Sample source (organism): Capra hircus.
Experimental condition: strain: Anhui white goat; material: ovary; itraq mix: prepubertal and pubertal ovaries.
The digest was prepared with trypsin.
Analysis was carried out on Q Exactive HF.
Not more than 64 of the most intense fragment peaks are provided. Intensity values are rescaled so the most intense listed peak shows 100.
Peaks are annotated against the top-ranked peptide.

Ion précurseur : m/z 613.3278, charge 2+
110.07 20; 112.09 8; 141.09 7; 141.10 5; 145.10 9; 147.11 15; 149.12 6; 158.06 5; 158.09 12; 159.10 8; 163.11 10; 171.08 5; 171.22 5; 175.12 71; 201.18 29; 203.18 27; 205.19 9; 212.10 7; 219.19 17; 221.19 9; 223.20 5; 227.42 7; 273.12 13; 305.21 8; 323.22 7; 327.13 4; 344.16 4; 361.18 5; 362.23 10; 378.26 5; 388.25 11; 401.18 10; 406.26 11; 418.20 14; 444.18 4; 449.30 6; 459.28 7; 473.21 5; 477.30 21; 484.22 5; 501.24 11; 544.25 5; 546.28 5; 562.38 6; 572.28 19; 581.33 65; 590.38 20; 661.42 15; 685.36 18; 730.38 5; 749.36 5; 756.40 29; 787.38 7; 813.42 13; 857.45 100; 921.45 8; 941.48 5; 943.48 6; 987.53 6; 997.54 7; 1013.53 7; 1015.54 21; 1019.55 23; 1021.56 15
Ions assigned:
175.12 y1
361.18 y3
418.20 y4
749.36 y7
406.26 b1
477.30 b2
590.38 b3
661.42 b4
158.09 y1-NH3
273.12 y2-NH3
344.16 y3-NH3
401.18 y4-NH3
501.24 y5-CH4SO
572.28 y6-CH4SO
685.36 y7-CH4SO
756.40 y8-CH4SO
459.28 b2-H2O
449.30 a2
562.38 a3
581.33 precursor-CH4SO²⁺
112.09 imm R-NH3
305.21 cleaved tag
Best hit: [+304.2054]-TALAM[+15.9949]GADR
Estimated confidence: 0.99
Calculated monoisotopic mass: 1224.6439 Da | Error: -2.3 ppm | Share of listed intensity explained: 44% | Cleavages seen: 7 of 8 | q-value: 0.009 | Source protein: Electron transfer flavoprotein subunit beta (ETFB, A0A452EW92) | Protein's organism: Capra hircus | Precursor neutral mass: 1224.641 Da | Residues the ladder does not order: A7-D8